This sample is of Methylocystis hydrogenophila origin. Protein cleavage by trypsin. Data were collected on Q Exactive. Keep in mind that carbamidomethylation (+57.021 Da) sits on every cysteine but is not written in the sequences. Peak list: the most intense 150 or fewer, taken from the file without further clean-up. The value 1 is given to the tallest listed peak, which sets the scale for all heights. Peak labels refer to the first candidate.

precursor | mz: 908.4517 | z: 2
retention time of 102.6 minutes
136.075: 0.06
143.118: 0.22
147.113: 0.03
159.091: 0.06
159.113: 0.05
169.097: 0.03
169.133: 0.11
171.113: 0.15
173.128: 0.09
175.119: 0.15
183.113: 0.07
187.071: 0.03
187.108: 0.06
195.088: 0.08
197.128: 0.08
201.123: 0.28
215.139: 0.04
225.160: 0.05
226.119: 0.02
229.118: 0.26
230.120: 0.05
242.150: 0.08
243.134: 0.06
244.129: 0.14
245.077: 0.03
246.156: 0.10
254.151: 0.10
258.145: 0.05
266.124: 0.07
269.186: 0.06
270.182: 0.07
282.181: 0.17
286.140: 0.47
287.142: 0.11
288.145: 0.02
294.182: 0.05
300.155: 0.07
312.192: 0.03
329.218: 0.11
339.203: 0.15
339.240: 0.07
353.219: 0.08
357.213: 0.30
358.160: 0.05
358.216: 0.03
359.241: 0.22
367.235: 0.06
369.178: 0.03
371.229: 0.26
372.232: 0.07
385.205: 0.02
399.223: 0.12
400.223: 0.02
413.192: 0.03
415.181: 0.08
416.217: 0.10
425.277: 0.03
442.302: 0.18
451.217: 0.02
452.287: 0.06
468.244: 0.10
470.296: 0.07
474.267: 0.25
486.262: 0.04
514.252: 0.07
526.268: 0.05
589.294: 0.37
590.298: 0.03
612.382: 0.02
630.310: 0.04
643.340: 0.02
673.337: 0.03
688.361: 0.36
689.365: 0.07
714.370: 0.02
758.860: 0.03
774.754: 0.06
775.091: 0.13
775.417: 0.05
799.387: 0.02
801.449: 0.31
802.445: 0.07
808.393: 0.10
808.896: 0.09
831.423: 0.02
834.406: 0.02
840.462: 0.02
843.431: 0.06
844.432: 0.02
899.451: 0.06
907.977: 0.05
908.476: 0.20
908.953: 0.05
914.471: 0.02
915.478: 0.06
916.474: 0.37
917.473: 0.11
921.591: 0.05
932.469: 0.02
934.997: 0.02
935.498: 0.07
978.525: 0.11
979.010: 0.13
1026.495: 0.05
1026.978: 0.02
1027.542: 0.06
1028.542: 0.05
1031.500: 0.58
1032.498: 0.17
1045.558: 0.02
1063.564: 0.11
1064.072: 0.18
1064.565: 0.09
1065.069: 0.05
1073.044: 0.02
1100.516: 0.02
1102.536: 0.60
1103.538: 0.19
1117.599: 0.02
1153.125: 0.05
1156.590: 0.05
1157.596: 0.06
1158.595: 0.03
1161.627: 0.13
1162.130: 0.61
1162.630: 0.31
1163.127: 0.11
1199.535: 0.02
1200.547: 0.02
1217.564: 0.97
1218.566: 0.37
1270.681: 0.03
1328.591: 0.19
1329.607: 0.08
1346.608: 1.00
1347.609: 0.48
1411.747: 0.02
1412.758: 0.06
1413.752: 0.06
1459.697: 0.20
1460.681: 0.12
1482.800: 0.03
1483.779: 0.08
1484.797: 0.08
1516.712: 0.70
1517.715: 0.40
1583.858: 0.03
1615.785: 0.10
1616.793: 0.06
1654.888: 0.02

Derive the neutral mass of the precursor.
1814.889 Da, the result of (m/z minus 1.00728) times 2.

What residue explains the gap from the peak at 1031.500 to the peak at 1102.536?
gap=71.036; residue=alanine (A); residue mass=71.037

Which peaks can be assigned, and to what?
* 175.119 = y1 +R
* 246.156 = y2 +A
* 359.241 = y3 +L
* 474.267 = y4 +D
* 589.294 = y5 +D
* 688.361 = y6 +V
* 801.449 = y7 +L
* 916.474 = y8 +D
* 1031.500 = y9 +D
* 1102.536 = y10 +A
* 1217.564 = y11 +D
* 1346.608 = y12 +E
* 1459.697 = y13 +L
* 1516.712 = y14 +G
* 758.860 = y14²⁺
* 1615.785 = y15 +V
* 808.393 = y15²⁺
* 201.123 = b2 +LS
* 357.213 = b4 +VG
* 470.296 = b5 +L
* 714.370 = b7 +ED
* 1200.547 = y11-NH3
* 1328.591 = y12-H2O
* 799.387 = y15-H2O²⁺
* 183.113 = b2-H2O
* 282.181 = b3-H2O
* 339.203 = b4-H2O
* 452.287 = b5-H2O
* 173.128 = a2
* 329.218 = a4
* 442.302 = a5
* 899.451 = precursor-H2O²⁺
* 143.118 = int(GL-CO)
* 159.113 = int(SV-CO)
* 169.097 = int(SV-H2O)
* 171.113 = int(GL)
* 187.071 = int(DA)
* 187.108 = int(SV)
* 215.139 = int(LE-CO)
* 226.119 = int(SVG-H2O)
* 229.118 = int(DL)
* 243.134 = int(LE)
* 244.129 = int(SVG)
* 245.077 = int(ED)
* 270.182 = int(VGL)
* 300.155 = int(GLE)
* 358.160 = int(LED)
* 399.223 = int(VGLE)
* 415.181 = int(GLED)
* 230.120 = int(DL) iso1
* 358.216 = b4 iso1
* 400.223 = int(VGLE) iso1
* 590.298 = y5 iso1
* 689.365 = y6 iso1
* 808.896 = y15²⁺ iso1
* 917.473 = y8 iso1
* 1032.498 = y9 iso1
* 1103.538 = y10 iso1
* 1218.566 = y11 iso1
* 1347.609 = y12 iso1
* 1517.715 = y14 iso1
* 1616.793 = y15 iso1

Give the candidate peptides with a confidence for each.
{"LSVGLEDADDLVDDLAR": "99%"}

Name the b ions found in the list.
b2, b4, b5 and b7.

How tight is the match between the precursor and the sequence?
Using the theoretical m/z of 908.4522, one obtains an error of -0.5 ppm.